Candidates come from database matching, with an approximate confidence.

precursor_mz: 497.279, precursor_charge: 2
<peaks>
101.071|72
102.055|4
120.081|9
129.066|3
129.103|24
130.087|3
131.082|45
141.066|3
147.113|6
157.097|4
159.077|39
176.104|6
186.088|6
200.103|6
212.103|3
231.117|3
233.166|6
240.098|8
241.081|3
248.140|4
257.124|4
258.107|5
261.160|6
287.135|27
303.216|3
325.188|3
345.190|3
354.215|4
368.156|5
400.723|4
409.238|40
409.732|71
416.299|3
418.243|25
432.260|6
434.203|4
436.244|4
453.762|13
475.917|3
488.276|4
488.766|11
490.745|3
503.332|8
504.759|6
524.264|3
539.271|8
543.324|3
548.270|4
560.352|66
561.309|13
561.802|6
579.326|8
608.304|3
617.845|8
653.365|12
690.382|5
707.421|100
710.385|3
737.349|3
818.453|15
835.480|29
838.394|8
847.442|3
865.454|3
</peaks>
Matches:
* SAQFGSLRK: high
Monoisotopic mass: 992.5403 Da
Explained intensity: 77%
Bond coverage: 8 of 8
Residues whose order the peaks leave open: none
Fragment ions: Q immonium = 101.071, F immonium = 120.081, y1-H2O = 129.103, y1-NH3 = 130.087, a2 = 131.082, b2-H2O = 141.066, y1 = 147.113, b2 = 159.077, int(AQ) = 200.103, b3 = 287.135, y2 = 303.216, y6 2+ = 354.215, y7-H2O 2+ = 409.238, y7-NH3 2+ = 409.732, y3 = 416.299, y7 2+ = 418.243, b4 = 434.203, y8 2+ = 453.762, prec-H2O 2+ = 488.276, prec-NH3 2+ = 488.766, y4 = 503.332, y5-NH3 = 543.324, y5 = 560.352, y6 = 707.421, y7-NH3 = 818.453, y7 = 835.480, b8 = 847.442

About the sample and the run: Conditions of this sample: material: tempeh; extract: SDS lysate, S-Trap tryptic peptides. Protein digestion was performed with trypsin. The instrument was Orbitrap Exploris 480, and the fragmentation method was HCD.